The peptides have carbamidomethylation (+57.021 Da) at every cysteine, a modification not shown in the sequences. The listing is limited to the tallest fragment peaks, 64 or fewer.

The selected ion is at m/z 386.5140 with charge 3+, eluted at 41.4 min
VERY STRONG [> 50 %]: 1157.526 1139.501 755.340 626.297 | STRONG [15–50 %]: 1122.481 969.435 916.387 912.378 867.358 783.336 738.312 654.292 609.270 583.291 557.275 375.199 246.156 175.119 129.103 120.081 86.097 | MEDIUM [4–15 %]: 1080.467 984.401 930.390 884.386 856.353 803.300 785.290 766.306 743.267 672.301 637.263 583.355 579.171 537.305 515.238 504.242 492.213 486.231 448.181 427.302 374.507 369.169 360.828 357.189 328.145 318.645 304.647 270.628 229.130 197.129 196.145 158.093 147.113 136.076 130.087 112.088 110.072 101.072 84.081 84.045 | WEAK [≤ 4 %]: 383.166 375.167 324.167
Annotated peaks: none
Interpretation: unidentified
Measured neutral mass: 1156.520 Da

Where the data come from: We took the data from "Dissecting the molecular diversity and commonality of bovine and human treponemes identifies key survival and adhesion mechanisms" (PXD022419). Sample conditions: organism: Treponema phagedenis; material: cell pellet. The protease used was trypsin. Instrument for these spectra: Q Exactive.